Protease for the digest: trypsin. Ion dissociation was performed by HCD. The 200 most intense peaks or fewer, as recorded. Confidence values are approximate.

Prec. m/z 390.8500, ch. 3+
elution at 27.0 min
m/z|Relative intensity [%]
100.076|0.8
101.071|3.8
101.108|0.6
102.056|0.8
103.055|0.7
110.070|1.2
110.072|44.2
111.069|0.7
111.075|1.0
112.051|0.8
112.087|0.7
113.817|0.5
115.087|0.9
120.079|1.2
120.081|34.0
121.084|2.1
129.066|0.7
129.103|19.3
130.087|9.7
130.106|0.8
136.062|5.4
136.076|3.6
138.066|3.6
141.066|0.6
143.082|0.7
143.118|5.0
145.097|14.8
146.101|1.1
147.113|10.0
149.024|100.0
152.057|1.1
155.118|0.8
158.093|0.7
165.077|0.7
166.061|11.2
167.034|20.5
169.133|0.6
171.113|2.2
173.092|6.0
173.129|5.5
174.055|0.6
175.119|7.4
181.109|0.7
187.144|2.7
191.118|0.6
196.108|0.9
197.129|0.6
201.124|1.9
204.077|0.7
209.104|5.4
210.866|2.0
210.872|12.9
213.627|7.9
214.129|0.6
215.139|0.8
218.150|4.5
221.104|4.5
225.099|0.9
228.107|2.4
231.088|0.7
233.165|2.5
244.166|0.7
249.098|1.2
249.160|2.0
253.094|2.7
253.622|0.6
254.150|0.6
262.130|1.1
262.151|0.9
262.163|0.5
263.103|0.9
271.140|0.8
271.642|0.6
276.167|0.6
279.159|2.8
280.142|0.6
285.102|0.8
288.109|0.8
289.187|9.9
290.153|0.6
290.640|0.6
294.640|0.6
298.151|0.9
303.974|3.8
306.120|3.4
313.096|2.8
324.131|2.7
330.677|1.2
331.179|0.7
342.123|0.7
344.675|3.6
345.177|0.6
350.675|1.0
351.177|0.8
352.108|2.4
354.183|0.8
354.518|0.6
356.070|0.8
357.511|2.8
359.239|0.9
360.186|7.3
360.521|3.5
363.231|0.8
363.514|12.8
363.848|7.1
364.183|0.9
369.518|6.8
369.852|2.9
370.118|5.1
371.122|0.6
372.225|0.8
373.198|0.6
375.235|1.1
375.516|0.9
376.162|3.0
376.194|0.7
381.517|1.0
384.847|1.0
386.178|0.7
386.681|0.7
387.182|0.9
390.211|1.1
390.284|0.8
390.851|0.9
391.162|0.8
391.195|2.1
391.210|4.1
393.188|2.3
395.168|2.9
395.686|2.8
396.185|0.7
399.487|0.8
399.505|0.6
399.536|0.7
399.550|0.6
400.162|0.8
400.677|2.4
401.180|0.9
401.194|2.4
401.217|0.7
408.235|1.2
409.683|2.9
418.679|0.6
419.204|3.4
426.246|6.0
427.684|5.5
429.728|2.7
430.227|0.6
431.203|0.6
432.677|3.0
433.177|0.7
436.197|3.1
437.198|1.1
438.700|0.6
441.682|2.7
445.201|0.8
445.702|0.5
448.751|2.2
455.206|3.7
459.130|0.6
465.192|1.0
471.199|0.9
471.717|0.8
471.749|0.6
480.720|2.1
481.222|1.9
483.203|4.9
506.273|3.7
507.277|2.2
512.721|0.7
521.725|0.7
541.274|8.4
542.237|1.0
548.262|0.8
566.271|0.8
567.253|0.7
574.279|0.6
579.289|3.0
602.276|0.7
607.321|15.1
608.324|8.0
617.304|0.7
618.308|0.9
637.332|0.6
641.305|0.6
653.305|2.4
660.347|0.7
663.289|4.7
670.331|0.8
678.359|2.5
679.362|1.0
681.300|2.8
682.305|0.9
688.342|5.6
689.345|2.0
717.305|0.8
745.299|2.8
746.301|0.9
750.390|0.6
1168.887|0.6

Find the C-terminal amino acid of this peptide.
That is lysine (K).

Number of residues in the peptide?
10 amino acid residues.

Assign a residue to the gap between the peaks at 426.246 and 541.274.
Gap of 115.028 observed, consistent with residue mass 115.027 for aspartate (D).

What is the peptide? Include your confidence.
* (fo)-HM(ox)GLFDHAAK [very likely]

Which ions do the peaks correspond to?
y1 = 147.113, y2 = 218.150, y3 = 289.187, y3^2 = 145.097, y4 = 426.246, y4^2 = 213.627, y5 = 541.274, y5^2 = 271.140, y6 = 688.342, y6^2 = 344.675, y7^2 = 401.217, y8^2 = 429.728, b1 = 166.061, b2 = 313.096, b3 = 370.118, b4 = 483.203, b6 = 745.299, b7^2 = 441.682, b9^2 = 512.721, y1-18 = 129.103, y1-17 = 130.087, y2-17 = 201.124, y4-18 = 408.235, y6-18 = 670.331, b2-64 = 249.098, b3-64 = 306.120, b3-18 = 352.108, b4-64 = 419.204, b4-18 = 465.192, b5-64 = 566.271, b6-64 = 681.300, b7-18^2 = 432.677, a1 = 138.066, a2 = 285.102, a3 = 342.123, a4 = 455.206, a6 = 717.305, p-64^3 = 369.518, p-18^3 = 384.847, p^3 = 390.851, int(HAA) = 280.142, int(DHA) = 324.131, int(DHAA) = 395.168, int(FDH) = 400.162, int(FDHA) = 471.199, imm. K = 101.108, imm. H = 110.072, imm. F = 120.081, imm. H+i = 111.075, imm. F+i = 121.084, y1-18+i = 130.106, y4^2+i = 214.129, y6^2+i = 345.177, p-64^3+i = 369.852, b3+i = 371.122, y8^2+i = 430.227, b7-18^2+i = 433.177, b6-64+i = 682.305, y6+i = 689.345, b6+i = 746.301

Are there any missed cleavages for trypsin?
None.

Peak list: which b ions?
b1, b2, b3, b4, b6, b7 and b9.